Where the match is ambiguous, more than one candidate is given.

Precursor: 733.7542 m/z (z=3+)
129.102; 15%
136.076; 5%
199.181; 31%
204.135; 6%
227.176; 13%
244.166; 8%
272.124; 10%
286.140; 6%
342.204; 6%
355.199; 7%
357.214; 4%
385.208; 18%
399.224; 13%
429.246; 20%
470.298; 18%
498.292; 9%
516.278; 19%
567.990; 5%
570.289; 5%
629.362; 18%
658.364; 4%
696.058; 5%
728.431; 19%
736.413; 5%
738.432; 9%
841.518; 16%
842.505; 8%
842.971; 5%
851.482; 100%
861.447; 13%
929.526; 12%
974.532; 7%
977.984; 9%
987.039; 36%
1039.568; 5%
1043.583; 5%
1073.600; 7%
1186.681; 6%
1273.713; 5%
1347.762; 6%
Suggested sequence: LLDGVPEKSGAYKLVISPQGK
ID confidence: 0.99
PTMs: none | Molecular formula: C100H167N25O30 | Precursor error: +4.4 ppm | Explained intensity: 86% | Protein: Hyalurononglucosaminidase (Amuc_0052, B2ULA9) | Position in protein: 62-82 | Observed mass: 2198.241 Da
Peaks accounted for:
129.102; 15% = y1-H2O+
136.076; 5% = Y immonium
199.181; 31% = a2+
204.135; 6% = y2+
227.176; 13% = b2+
244.166; 8% = ?
272.124; 10% = int(DGV)
286.140; 6% = int(LDG)
342.204; 6% = b3+
355.199; 7% = int(PEK)
357.214; 4% = ?
385.208; 18% = int(LDGV)
399.224; 13% = b4+
429.246; 20% = y4+
470.298; 18% = a5+
498.292; 9% = b5+
516.278; 19% = y5+
567.990; 5% = ?
570.289; 5% = int(PEKSGA)
629.362; 18% = y6+
658.364; 4% = y19+++
696.058; 5% = y20+++
728.431; 19% = y7+
736.413; 5% = b14++
738.432; 9% = y14++
841.518; 16% = y8+
842.505; 8% = ?
842.971; 5% = y16-NH3++
851.482; 100% = y16++
861.447; 13% = ?
929.526; 12% = y18++
974.532; 7% = ?
977.984; 9% = ?
987.039; 36% = y19++
1039.568; 5% = ?
1043.583; 5% = y20++
1073.600; 7% = ?
1186.681; 6% = y11-NH3+
1273.713; 5% = ?
1347.762; 6% = y13+

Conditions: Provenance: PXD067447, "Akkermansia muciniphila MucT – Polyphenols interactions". Sample: Akkermansia muciniphila ATCC BAA-835. Recorded for this sample: strain: MucT (ATCC BAA-835); material: cells; medium: basal medium; treatment: vehicle control; time: 21 h. The protease here was trypsin. Fragment spectra were generated by HCD and measured on Orbitrap Exploris 480.